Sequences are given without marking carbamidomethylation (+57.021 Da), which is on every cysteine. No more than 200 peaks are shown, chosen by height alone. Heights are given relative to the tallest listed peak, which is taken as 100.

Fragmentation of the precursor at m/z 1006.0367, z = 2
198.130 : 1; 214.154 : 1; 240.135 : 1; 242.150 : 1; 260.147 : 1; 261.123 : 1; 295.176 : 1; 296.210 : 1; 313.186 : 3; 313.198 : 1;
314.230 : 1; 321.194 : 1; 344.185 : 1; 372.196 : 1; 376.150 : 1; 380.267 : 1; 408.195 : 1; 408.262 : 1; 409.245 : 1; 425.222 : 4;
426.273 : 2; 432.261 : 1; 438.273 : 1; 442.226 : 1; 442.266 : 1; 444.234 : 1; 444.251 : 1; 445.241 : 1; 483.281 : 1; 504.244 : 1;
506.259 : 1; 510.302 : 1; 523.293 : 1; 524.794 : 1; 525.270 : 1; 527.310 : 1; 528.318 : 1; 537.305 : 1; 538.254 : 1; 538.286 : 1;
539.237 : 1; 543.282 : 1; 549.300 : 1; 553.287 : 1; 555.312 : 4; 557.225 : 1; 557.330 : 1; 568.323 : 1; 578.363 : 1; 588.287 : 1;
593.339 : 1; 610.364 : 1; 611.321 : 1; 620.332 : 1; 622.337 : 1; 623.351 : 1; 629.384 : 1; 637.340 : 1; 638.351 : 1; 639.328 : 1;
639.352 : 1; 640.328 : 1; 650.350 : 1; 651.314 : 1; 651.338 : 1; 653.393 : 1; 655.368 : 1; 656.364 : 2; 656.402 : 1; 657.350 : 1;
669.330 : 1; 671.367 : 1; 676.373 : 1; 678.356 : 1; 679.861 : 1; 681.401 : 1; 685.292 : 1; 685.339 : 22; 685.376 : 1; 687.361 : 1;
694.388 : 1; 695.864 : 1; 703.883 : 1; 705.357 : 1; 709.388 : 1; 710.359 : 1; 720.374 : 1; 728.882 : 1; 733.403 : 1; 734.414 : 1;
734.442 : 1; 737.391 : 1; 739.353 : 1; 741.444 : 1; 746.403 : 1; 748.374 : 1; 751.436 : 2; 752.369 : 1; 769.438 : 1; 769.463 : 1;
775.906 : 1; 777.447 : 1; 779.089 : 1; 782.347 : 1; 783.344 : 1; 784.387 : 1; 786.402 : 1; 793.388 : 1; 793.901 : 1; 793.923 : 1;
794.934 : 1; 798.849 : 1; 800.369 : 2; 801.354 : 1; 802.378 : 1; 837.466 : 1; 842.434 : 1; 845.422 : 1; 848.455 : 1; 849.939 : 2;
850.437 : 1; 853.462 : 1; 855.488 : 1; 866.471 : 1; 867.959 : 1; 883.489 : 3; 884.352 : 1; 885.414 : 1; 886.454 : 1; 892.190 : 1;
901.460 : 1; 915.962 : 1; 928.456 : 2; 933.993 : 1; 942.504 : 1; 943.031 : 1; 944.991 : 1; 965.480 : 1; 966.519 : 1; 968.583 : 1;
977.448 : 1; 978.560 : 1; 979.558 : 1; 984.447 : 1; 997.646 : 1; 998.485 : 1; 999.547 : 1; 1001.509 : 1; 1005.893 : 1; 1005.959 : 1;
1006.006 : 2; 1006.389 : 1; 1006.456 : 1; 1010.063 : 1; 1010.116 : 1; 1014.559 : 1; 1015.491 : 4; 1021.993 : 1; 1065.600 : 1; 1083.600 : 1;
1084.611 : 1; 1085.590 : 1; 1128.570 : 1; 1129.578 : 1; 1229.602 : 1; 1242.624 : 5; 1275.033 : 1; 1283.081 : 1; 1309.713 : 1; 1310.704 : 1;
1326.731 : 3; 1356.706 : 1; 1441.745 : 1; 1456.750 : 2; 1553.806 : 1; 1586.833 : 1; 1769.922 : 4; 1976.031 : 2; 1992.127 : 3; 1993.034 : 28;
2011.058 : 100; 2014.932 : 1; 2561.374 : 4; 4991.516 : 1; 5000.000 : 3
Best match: QLALETINLSKDPYFMK
Match confidence: 0.99
Close rivals: n/a
Formula: C92H147N21O27S
Bonds covered: 13 of 16
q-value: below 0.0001
Measured neutral mass: 2010.059 Da
Assignments: a2 = 214.154; b2 = 242.150; y2-NH3 = 261.123; b3-H2O = 295.176; b3 = 313.186; internal-LET = 344.185; internal-DPY = 376.150; y3-NH3 = 408.195; b4-H2O = 408.262; b4-NH3 = 409.245; y3 = 425.222; b4 = 426.273; internal-TINL = 442.266; internal-KDPY = 504.244; b5-H2O = 537.305; b5-NH3 = 538.286; internal-PYFM = 539.237; b5 = 555.312; y4 = 588.287; b6-H2O = 638.351; b6-NH3 = 639.328; b6 = 656.364; y11++ = 678.356; y5 = 685.339; b13-NH3++ = 703.883; y12-NH3++ = 720.374; y12++ = 728.882; b7-H2O = 751.436; b7 = 769.438; y6-H2O = 782.347; y6-H2O isotope = 783.344; y13-H2O++ = 784.387; y13++ = 793.388; b14++ = 793.923; y6 = 800.369; y14++ = 849.939; y14++ isotope = 850.437; b8-NH3 = 866.471; b8 = 883.489; y7 = 928.456; b9-H2O = 978.560; b9-NH3 = 979.558; y8-NH3 = 998.485; y8 = 1015.491; b10-H2O = 1065.600; b10 = 1083.600; b10 isotope = 1084.611; y9 = 1128.570; y9 isotope = 1129.578; y10 = 1242.624; b12-NH3 = 1309.713; b12 = 1326.731; y12 = 1456.750; b14 = 1586.833; y15 = 1769.922; precursor = 2011.058

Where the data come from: Taxon: Adineta vaga. Experimental condition: material: whole animal soluble protein extract. The proteins were cleaved with trypsin. Spectra from timsTOF Pro.